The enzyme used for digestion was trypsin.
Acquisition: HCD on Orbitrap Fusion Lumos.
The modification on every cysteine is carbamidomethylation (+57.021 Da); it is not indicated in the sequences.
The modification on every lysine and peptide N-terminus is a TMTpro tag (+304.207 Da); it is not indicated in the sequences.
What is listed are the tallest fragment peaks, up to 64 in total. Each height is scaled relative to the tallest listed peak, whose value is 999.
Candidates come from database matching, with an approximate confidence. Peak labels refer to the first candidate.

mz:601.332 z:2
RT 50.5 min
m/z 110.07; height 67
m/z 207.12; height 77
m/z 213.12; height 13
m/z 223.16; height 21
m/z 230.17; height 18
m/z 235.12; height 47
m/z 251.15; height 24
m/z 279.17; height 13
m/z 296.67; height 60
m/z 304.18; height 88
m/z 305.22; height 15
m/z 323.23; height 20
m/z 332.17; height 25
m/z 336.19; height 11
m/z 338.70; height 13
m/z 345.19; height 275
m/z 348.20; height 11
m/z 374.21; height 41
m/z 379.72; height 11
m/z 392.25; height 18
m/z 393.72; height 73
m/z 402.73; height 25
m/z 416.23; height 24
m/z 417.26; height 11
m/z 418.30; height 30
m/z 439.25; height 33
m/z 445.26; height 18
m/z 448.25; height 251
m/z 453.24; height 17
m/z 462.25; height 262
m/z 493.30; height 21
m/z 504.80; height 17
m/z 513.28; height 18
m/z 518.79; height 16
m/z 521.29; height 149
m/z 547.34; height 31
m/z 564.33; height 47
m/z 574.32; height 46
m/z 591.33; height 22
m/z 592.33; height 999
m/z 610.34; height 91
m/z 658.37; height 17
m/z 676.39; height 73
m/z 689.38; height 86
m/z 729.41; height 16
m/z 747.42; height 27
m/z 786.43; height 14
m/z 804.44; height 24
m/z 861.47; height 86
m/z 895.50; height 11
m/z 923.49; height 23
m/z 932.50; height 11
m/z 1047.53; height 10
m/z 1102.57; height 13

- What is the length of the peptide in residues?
  Peptide length = 8 residues.

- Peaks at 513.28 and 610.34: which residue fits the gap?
  The match is proline (P): gap 97.06, residue mass 97.05.

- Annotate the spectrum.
  110.07 -> imm H, 207.12 -> PH-CO internal, 223.16 -> HI-CO internal, 235.12 -> PH internal, 251.15 -> HI internal, 279.17 -> y(2), 305.22 -> whole tag, 332.17 -> PPH internal, 348.20 -> PHI internal, 392.25 -> b(1), 416.23 -> y(3), 445.26 -> PPHI internal, 453.24 -> b(6)-H2O++, 462.25 -> b(6)++, 493.30 -> a(2), 513.28 -> y(4), 518.79 -> b(7)++, 521.29 -> b(2), 564.33 -> a(3), 574.32 -> b(3)-H2O, 592.33 -> b(3), 610.34 -> y(5), 689.38 -> b(4), 786.43 -> b(5), 895.50 -> a(6), 923.49 -> b(6)

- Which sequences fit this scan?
  SEAPPHIF (99%)

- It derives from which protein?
  Myosin-6 (Myh6, Q02566), residues 148 to 155 (other genes whose proteins hold it: 1).

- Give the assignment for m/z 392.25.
  m/z 392.25 is labelled b(1), which refers to the first residue (S), charge 1+.